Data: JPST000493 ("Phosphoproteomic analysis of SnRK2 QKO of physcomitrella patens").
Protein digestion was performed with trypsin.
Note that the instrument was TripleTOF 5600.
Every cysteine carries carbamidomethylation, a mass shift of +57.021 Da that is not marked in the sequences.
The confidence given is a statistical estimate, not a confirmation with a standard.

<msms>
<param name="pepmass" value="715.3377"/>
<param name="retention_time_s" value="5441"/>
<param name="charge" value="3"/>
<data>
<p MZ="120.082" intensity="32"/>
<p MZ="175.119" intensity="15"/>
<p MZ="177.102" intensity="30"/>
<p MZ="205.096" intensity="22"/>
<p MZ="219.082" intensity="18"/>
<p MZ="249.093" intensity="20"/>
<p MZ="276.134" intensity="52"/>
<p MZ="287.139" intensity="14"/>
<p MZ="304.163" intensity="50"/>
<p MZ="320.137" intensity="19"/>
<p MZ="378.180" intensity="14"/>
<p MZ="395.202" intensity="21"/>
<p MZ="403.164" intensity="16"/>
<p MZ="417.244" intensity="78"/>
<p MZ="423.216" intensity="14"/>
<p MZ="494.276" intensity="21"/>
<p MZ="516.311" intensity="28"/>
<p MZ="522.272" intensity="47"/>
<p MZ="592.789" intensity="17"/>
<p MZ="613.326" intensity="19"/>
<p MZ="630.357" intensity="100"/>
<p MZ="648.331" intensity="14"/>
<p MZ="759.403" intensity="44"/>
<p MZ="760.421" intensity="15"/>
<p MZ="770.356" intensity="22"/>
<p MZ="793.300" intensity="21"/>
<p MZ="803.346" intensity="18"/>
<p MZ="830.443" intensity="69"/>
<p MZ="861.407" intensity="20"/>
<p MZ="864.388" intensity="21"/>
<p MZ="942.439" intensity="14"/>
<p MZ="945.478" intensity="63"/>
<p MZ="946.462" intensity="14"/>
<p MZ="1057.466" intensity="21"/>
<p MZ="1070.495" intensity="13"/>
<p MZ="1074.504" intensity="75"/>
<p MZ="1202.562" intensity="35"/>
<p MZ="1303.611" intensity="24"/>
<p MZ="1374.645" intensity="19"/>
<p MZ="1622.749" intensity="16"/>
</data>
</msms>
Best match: GFAFVTM[Oxidation]ATQEDAENVIER
Posterior probability: 99%
Elemental formula: C92H142N24O33S
Calculated mass: 2142.9892 Da
Error: +1.0 ppm
Backbone bonds with an ion: 16 of 18
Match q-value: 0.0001
Observed mass: 2142.991 Da
Matched peaks:
immonium F 120.082
y_1 175.119
a_2 177.102
b_2 205.096
M[Oxidation]A internal 219.082
b_3 276.134
y_2-NH3 287.139
y_2 304.163
y_3 417.244
a_5 494.276
y_4 516.311
b_5 522.272
y_10-H2O^2 592.789
y_5-NH3 613.326
y_5 630.357
y_6 759.403
b_7 770.356
y_14-NH3^2 803.346
y_7 830.443
y_15^2 861.407
b_9 942.439
y_8 945.478
y_9-NH3 1057.466
b_10 1070.495
y_9 1074.504
y_10 1202.562
y_11 1303.611
y_12 1374.645
y_14 1622.749